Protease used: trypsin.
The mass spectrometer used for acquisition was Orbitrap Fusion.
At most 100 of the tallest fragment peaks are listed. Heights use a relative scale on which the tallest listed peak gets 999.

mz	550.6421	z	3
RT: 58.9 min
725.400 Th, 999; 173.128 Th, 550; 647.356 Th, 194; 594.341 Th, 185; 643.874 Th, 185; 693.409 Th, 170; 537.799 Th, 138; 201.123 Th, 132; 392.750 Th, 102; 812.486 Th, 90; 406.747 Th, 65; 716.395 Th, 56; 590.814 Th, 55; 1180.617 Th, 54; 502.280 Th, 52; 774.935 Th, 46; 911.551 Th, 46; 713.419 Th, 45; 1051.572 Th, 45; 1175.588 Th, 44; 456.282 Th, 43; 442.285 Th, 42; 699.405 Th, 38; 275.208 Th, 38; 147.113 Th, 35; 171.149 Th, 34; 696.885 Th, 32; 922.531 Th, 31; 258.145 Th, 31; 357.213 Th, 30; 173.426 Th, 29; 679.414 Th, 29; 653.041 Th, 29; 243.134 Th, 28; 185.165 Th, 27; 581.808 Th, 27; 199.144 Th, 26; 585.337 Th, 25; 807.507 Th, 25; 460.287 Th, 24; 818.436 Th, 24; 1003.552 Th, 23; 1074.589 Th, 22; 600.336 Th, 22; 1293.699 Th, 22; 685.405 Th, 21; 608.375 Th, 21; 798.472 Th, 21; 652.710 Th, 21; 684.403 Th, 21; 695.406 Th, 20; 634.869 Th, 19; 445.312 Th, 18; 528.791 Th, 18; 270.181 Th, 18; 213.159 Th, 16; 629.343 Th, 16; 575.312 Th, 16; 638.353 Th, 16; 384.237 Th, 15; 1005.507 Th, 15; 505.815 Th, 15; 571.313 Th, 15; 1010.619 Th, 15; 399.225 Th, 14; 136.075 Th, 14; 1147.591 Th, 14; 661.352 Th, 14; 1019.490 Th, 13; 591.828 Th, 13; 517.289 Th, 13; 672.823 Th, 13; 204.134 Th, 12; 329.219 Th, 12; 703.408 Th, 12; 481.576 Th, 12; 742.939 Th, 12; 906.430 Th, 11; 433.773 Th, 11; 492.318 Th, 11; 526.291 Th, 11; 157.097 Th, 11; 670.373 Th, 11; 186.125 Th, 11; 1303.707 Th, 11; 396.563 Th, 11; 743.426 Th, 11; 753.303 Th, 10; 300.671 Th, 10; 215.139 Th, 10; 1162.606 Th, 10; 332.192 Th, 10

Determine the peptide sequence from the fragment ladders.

The 3+ precursor ion, m/z 550.6421, has neutral mass 1648.904 Da.

The y ions, taken from the C-terminus, build up from water plus a proton (19.018):
y1 147.113: +128.095 = K
y2 275.208: +128.095 = K
y4 445.312: +170.104 = a gap that fits A + V, or G + L/I (order open)
y5 608.375: +163.063 = Y
y6 679.414: +71.039 = A
y7 807.507: +128.093 = K
y8 922.531: +115.024 = D
y9 1051.572: +129.041 = E
y10 1180.617: +129.045 = E
y11 1293.699: +113.082 = L/I
From: last y ion; to: whole peptide (MH+); difference: 356.21 = a stretch that the mass alone does not identify

b ladder, read from the N-terminal end, beginning with a proton (1.007):
b2 201.123: +200.116 = a gap that fits L/I + S, or T + V (order open)
b3 258.145: +57.022 = G
b4 357.213: +99.068 = V

Result: <200.116>GVLEEDKAY<170.104>KK, incomplete where a mass is shown. Read L as L or I.

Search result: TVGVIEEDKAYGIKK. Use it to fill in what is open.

The gap of 200.116 is TV, calculated 200.116.
The gap of 170.104 is GI, calculated 170.106.
The peptide's calculated mass is 1648.904 Da.

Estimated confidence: confident, 99%
Peak assignments: 136.075 [immonium Y], 147.113 [y1], 157.097 [int(VG)], 173.128 [a2], 185.165 [int(VI-CO)], 201.123 [b2], 213.159 [int(VI)], 215.139 [int(IE-CO)], 243.134 [int(IE)], 258.145 [b3], 270.181 [int(GVI)], 275.208 [y2], 329.219 [a4], 357.213 [b4], 399.225 [int(GVIE)], 445.312 [y4], 517.289 [y9-H2O(2+)], 526.291 [y9(2+)], 581.808 [y10-H2O(2+)], 590.814 [y10(2+)], 608.375 [y5], 638.353 [y11-H2O(2+)], 647.356 [y11(2+)], 679.414 [y6], 696.885 [y12(2+)], 716.395 [y13-H2O(2+)], 725.400 [y13(2+)], 774.935 [y14(2+)], 807.507 [y7], 922.531 [y8], 1051.572 [y9], 1162.606 [y10-H2O], 1180.617 [y10], 1293.699 [y11]